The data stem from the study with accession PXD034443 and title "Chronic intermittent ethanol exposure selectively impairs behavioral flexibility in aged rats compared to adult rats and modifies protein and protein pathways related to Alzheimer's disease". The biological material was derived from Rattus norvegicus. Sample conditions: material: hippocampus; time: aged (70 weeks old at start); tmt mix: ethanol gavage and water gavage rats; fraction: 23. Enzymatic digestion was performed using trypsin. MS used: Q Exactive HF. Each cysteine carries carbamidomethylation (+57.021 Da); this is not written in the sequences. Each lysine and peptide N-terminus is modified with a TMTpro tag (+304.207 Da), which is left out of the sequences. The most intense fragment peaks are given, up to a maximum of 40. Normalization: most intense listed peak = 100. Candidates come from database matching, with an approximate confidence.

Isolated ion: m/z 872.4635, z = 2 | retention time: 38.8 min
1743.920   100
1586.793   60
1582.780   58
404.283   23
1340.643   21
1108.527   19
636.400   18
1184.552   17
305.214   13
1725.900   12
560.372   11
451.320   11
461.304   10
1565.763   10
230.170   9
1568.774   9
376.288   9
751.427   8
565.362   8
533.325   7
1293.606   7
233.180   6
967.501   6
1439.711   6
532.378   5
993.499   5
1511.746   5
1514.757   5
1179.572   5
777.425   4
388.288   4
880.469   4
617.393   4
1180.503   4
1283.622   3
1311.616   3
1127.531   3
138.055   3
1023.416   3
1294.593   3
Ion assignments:
451.320: y1 +K
565.362: y2 +N
636.400: y3 +A
751.427: y4 +D
880.469: y5 +E
967.501: y6 +S
1127.531: y7 +C
1184.552: y8 +G
1283.622: y9 +V
1340.643: y10 +G
404.283: b1 +V
461.304: b2 +G
560.372: b3 +V
617.393: b4 +G
777.425: b5 +C
993.499: b7 +SE
1108.527: b8 +D
1179.572: b9 +A
1293.606: b10 +N
376.288: a1
532.378: a3
1743.920: parent
305.214: cleaved tag
Proposed peptide: VGVGCSEDANK
Certainty: very high
Alternative assignments: -
Elemental formula: C60[13C]14H124N16[15N]4O25S
Calculated mass: 1742.9118 Da
Cleavages seen: 10 of 10
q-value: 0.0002
Protein: Exonuclease 3'-5' domain-containing protein 2 (Exd2, B2GUW4)
Protein positions: 191-201
Taxon: Rattus norvegicus
Residues the ladder does not order: none